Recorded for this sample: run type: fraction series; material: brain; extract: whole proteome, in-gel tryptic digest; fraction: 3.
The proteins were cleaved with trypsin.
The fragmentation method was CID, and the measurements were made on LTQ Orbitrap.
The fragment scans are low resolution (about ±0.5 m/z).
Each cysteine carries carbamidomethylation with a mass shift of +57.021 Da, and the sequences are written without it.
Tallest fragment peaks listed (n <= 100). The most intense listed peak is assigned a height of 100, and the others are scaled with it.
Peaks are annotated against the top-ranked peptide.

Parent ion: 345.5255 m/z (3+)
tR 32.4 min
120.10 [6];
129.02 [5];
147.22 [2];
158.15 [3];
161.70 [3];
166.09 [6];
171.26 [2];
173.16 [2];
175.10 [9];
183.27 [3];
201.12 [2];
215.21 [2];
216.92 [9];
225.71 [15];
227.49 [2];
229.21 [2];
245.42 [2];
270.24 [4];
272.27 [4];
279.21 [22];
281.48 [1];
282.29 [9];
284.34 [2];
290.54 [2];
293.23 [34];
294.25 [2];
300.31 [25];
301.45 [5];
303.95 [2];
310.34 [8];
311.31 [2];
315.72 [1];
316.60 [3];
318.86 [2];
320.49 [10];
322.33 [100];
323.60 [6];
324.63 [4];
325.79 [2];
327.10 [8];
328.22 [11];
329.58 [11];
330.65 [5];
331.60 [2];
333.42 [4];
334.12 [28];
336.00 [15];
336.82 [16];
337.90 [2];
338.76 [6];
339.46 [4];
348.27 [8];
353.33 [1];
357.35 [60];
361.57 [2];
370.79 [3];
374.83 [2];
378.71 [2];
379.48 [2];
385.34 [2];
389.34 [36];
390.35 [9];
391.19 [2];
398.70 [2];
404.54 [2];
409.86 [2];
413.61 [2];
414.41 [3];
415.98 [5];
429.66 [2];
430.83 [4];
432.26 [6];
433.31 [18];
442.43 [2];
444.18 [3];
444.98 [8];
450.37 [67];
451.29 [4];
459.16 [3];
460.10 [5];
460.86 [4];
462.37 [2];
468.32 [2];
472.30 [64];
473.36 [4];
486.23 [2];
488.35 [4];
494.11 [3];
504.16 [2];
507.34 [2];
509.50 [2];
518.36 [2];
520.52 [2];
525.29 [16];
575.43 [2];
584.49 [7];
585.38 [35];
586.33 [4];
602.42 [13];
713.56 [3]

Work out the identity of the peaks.
mz,ion
175.10,y1
322.33,y2
450.37,y3
225.71,y3(2+)
282.29,y4(2+)
472.30,b4
585.38,b5
293.23,b5(2+)
713.56,b6
433.31,y3-17
348.27,b6-18(2+)
357.35,b3 or b6(2+)
120.10,imm. F
451.29,y3 iso1
473.36,b4 iso1
586.33,b5 iso1

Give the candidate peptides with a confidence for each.
KVEDLQFR - 0.99

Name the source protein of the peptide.
CAP-Gly domain-containing linker protein 1 (Clip1, Q922J3), residues 436 to 443 (other genes whose proteins hold it: 2).

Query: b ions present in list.
b4, b5 and b6.